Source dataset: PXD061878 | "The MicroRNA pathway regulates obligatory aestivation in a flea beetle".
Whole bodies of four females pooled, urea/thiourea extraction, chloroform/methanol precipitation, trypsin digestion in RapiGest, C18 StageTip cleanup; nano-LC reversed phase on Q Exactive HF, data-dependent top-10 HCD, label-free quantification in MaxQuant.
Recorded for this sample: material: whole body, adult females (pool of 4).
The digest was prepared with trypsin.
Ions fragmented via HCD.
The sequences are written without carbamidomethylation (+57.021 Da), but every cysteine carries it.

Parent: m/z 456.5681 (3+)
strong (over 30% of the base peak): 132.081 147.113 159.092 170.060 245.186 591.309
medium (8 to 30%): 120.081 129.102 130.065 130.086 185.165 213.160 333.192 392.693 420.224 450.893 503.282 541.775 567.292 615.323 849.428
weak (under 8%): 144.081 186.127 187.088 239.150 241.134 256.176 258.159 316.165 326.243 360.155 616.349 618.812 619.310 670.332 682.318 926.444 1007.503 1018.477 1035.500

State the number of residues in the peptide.
A total of 10 residues.

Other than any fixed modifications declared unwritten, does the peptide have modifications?
None to report.

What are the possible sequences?
WVRPFDFSWK
Confidence: 99%

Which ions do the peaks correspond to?
- Imm-F, 120.081
- y1-H2O, 129.102
- y1-NH3, 130.086
- y1, 147.113
- Imm-W, 159.092
- int. VR, 256.176
- a2, 258.159
- y2-NH3, 316.165
- y2, 333.192
- int. PFD, 360.155
- b6-NH3^2+, 392.693
- y3, 420.224
- prec-NH3^3+, 450.893
- y8^2+, 541.775
- y4, 567.292
- y9^2+, 591.309
- y5, 682.318
- y7, 926.444
- a8, 1007.503
- b8-NH3, 1018.477
- b8, 1035.500

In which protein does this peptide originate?
Serpin domain-containing protein (PSYICH_LOCUS5974, A0A9P0CSX8), residues 193 to 202.

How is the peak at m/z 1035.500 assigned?
Ion b8 is the peak at m/z 1035.500: the first 8 residues (WVRPFDFS), charge 1+.